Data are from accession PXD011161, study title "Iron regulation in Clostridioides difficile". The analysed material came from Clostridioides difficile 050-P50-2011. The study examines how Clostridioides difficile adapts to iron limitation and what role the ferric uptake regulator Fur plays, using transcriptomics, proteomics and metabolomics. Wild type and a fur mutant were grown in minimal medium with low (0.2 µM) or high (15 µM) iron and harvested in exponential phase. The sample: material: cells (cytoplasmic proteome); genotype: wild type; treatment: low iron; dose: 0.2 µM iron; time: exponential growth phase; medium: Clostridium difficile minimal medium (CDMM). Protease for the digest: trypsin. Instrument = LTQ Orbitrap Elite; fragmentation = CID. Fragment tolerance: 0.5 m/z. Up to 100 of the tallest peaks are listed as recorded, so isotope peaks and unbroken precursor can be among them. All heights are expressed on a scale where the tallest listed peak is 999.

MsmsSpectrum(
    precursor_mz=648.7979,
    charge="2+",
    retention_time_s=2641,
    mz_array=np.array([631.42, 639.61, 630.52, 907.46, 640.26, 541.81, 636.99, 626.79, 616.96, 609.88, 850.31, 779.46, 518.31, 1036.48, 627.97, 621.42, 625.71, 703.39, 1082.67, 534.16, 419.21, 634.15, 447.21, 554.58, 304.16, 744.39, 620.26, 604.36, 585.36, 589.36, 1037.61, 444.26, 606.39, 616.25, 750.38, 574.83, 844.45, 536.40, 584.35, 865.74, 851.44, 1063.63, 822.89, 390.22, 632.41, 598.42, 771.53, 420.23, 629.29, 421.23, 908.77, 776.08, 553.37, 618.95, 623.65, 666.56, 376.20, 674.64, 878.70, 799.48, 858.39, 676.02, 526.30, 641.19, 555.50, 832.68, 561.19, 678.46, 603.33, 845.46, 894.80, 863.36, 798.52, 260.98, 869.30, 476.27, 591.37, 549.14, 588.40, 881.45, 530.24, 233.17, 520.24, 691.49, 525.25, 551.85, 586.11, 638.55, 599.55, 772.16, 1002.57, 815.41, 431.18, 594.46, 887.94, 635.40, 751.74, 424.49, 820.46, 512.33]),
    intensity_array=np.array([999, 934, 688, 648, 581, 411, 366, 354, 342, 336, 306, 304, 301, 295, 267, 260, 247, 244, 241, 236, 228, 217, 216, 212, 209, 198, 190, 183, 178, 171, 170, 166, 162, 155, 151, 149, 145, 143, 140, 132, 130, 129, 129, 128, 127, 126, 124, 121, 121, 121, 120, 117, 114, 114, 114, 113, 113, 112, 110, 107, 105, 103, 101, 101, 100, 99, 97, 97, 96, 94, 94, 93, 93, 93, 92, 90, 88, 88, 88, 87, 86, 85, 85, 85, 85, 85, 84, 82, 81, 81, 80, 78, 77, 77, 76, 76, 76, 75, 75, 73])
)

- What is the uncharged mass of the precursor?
  Subtract 1.00728 from the m/z and multiply the result by 2: 1295.581 Da.

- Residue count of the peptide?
  Residues: 11.

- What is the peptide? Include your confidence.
  M[Oxidation]IEGFNAVDER - 99%

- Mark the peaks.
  {"304.16": "y2", "419.21": "y3", "518.31": "y4", "589.36": "y5", "703.39": "y6", "850.31": "y7", "907.46": "y8", "1036.48": "y9", "390.22": "b3", "447.21": "b4", "594.46": "b5", "779.46": "b7", "233.17": "a2", "639.61": "parent-H2O^2", "851.44": "y7 13C", "1037.61": "y9 13C"}

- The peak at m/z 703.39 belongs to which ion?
  m/z 703.39 is due to y6, that is, the last 6 residues (NAVDER), charge 1+.

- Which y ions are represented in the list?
  y2, y3, y4, y5, y6, y7, y8 and y9.

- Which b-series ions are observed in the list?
  b3, b4, b5 and b7.